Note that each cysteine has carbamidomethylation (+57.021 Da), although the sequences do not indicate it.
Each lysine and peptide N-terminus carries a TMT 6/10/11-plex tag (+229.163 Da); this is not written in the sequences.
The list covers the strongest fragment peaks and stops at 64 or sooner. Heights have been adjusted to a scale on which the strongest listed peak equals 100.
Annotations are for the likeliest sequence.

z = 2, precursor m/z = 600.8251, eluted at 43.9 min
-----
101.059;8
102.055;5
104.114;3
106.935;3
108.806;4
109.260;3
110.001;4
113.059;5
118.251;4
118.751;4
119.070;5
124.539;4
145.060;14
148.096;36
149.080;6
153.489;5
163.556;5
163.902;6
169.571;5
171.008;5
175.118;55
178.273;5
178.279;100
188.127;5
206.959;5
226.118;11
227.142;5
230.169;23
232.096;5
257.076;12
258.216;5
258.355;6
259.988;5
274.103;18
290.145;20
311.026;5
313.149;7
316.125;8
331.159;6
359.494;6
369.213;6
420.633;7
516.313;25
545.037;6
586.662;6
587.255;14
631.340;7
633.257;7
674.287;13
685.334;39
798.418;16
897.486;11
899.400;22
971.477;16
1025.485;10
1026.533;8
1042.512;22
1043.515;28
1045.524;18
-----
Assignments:
  175.118 y1
  516.313 y4
  631.340 y5
  685.334 b4
  798.418 b5
  897.486 b6
  1026.533 b7
  102.055 immonium E
  230.169 whole tag
Assignment: PNEDIVER
Probability: 0.98
Alternatives: none in contention
Molecular formula: C48[13C]4H86N13[15N]O18 | Monoisotopic mass: 1199.6349 Da | Intensity explained: 26% | Source protein: Joining chain of multimeric IgA and IgM (JCHAIN, A0A8C0Q3V1) | Precursor neutral mass: 1199.636 Da | Specificity: one end was not made by the enzyme

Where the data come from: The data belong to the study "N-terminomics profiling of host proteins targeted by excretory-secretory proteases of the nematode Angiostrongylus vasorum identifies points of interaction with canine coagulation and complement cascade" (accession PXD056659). The study's record names Canis lupus familiaris and Angiostrongylus vasorum. Recorded for this sample: material: serum; health: healthy; tmt channels: Angiostrongylus vasorum ESP-treated and PBS control, 5 dogs each; extract: post-polymer N-terminal peptides (TAILS). Protein digestion was performed with trypsin. Spectra from Orbitrap Fusion Lumos, fragmentation method HCD.